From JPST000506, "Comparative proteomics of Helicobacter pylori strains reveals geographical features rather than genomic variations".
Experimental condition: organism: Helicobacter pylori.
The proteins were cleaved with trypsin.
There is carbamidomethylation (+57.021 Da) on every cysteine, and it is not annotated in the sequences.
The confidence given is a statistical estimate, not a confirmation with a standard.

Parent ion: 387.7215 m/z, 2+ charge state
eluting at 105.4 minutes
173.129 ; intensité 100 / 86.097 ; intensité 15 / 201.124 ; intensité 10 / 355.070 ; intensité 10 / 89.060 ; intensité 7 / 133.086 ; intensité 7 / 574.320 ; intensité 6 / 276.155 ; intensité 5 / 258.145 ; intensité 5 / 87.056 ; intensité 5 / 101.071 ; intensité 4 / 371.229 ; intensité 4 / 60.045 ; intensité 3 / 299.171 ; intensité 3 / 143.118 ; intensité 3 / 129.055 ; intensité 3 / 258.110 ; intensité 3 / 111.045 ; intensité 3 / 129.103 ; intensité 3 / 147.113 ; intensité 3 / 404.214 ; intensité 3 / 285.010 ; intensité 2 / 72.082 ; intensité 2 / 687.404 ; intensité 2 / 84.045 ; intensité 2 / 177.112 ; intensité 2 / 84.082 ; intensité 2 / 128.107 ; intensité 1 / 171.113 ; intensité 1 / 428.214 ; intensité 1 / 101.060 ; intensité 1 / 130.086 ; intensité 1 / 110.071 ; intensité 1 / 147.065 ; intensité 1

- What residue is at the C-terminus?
  K (lysine).

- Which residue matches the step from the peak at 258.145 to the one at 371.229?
  Gap 113.084: leucine or isoleucine (L/I), residue mass 113.084.

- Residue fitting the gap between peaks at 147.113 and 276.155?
  Gap: 129.042 | Match: glutamate (E) | Residue mass: 129.043

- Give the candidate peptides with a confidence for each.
  SLGLQEK 99%

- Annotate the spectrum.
  147.11 y(1); 276.16 y(2); 404.21 y(3); 574.32 y(5); 687.40 y(6); 201.12 b(2); 258.15 b(3); 371.23 b(4); 129.10 y(1)-H2O; 130.09 y(1)-NH3; 60.05 a(1); 173.13 a(2); 143.12 internal LG-CO; 171.11 internal LG; 258.11 internal QE; 299.17 internal GLQ; 428.21 internal GLQE; 84.05 Imm-E-H2O; 84.08 Imm-K-NH3; 86.10 Imm-L/I; 101.07 Imm-Q

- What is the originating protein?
  Large ribosomal subunit protein uL23 (rplW, P66119, Helicobacter pylori), residues 16 to 22.